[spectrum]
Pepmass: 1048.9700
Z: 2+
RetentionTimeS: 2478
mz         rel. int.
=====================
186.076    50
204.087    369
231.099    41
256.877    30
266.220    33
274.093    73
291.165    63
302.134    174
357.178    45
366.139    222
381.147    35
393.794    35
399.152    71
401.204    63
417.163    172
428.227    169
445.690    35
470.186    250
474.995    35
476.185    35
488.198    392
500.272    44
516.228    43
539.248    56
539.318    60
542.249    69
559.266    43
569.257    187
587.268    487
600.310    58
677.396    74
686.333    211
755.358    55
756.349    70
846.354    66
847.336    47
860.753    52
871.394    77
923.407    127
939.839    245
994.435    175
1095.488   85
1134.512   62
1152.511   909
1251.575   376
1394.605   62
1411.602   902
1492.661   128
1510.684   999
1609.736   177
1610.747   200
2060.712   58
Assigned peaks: 291.165: y(3) +SGK, 428.227: y(4) +H, 600.310: y(6) +TA, 923.407: y(8) +C[Carbamidomethyl]Y, 994.435: y(9) +A, 1095.488: y(10) +T, 1152.511: y(11) +G, 1251.575: y(12) +V, 1411.602: y(13) +C[Carbamidomethyl], 1510.684: y(14) +V, 1609.736: y(15) +V, 417.163: b(4), 488.198: b(5) +A, 587.268: b(6) +V, 686.333: b(7) +V, 846.354: b(8) +C[Carbamidomethyl], 539.248: y(10)-H2O++, 1134.512: y(11)-H2O, 1394.605: y(13)-NH3, 1492.661: y(14)-H2O, 399.152: b(4)-H2O, 470.186: b(5)-H2O, 569.257: b(6)-H2O, 231.099: TE internal, 302.134: TEA internal, 401.204: TEAV internal, 1610.747: y(15) M+1
Sequences that fit:
- ADTEAVVC[Carbamidomethyl]VGTAC[Carbamidomethyl]YTAHSGK (0.99)
Theoretical neutral mass: 2095.9303 Da; Bonds covered: 12 of 19; From protein: Complement component C1q receptor (CD93, Q9NPY3); Location: 24-43; Protein's organism: Homo sapiens; Residues the ladder does not order: A1-E4, C13-Y14, T15-A16, S18-K20

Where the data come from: Species sampled: Homo sapiens. MS2 fragmentation method: HCD.